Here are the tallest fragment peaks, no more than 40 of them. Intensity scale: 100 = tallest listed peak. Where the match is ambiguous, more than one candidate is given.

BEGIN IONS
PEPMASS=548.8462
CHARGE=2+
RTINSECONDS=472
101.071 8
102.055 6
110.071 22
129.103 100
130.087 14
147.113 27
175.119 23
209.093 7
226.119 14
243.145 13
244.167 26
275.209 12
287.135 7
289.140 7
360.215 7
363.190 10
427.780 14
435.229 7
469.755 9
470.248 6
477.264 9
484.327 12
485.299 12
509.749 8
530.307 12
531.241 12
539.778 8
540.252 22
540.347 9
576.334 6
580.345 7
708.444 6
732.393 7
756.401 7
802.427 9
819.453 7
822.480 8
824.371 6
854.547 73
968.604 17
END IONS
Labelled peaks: 147.113 -> y1, 275.209 -> y2, 854.547 -> y8, 427.780 -> y8²⁺, 968.604 -> y9, 243.145 -> b2, 822.480 -> b8, 129.103 -> y1-H2O, 130.087 -> y1-NH3, 226.119 -> b2-NH3, 580.345 -> int. PGVNIV
Candidates, best first:
#1 KNPGVNIVKK (90%)
Modified residues: none
Formula: C49H89N15O13
Error: +1.3 ppm
Matched intensity: 50%
Bond coverage: 4 of 9
Observed mass: 1095.678 Da

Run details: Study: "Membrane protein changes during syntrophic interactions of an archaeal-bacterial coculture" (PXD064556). The study's record names Nitratidesulfovibrio vulgaris str. Hildenborough and Methanococcus maripaludis S2. Sample details: treatment: monoculture; material: whole cells; medium: CCMA medium, anaerobic, 37 °C; time: stationary phase. Digestion protease: trypsin. Run on Orbitrap Exploris 480, fragmented with HCD.